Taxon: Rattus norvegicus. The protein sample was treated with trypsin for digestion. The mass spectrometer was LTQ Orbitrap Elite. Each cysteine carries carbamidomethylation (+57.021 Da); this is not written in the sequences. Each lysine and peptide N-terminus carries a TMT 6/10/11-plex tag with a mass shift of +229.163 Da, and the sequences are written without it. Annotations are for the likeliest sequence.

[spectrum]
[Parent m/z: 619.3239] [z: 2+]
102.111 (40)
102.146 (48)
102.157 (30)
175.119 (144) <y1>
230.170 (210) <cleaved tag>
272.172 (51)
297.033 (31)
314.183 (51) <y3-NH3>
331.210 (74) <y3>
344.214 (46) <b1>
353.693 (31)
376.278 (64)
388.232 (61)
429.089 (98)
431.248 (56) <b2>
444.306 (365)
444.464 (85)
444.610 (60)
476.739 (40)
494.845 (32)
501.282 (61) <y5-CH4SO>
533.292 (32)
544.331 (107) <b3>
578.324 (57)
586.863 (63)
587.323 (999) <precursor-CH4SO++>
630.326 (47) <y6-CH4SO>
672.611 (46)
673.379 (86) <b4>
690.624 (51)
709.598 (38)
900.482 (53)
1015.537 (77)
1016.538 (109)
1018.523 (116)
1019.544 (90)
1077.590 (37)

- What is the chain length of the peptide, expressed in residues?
  The peptide is 9 residues long.

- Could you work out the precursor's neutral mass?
  1236.633 Da, i.e. (m/z − 1.00728) × 2.

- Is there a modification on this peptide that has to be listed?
  Affirmative: oxidation on M6.

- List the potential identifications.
  NSLESM(ox)GVR
Confidence in the match: very strong
Lower-ranked matches: none in contention

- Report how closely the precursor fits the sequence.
  Since the calculated m/z is 619.3240, the error works out to -0.2 ppm.

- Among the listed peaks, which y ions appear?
  y1 and y3.